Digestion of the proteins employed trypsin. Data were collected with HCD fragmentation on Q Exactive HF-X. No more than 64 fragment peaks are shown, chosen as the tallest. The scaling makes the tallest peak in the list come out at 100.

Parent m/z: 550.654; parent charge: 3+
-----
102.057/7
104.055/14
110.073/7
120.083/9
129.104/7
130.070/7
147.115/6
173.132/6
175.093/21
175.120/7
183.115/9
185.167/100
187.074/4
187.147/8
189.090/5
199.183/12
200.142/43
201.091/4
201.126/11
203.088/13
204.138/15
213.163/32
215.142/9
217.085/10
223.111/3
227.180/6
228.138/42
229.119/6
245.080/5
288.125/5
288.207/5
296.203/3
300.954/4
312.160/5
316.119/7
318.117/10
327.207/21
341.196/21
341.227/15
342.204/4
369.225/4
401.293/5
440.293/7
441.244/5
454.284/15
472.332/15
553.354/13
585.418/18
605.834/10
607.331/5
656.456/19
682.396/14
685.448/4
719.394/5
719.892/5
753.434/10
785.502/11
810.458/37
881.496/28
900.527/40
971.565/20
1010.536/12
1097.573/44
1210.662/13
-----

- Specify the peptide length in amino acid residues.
  It has 16 residues.

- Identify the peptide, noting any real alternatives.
  1. VINLLSEAGAEVIHGK - firm

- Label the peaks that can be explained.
  147.115 y1+ | 204.138 y2+ | 341.196 y3+ | 454.284 y4+ | 553.354 y5+ | 682.396 y6+ | 753.434 y7+ | 810.458 y8+ | 881.496 y9+ | 1010.536 y10+ | 1097.573 y11+ | 1210.662 y12+ | 605.834 y12++ | 719.394 y14++ | 213.163 b2+ | 327.207 b3+ | 440.293 b4+ | 129.104 y1-H2O+ | 185.167 a2+ | 173.132 int. LS-CO | 183.115 int. LS-H2O | 189.090 int. SE-CO | 199.183 int. LL-CO | 200.142 int. IN-CO | 201.091 int. EA | 201.126 int. LS | 217.085 int. SE | 227.180 int. LL | 228.138 int. IN | 229.119 int. EV | 288.125 int. SEA | 342.204 int. EVI | 102.057 imm E | 110.073 imm H | 719.892 y14++ isotope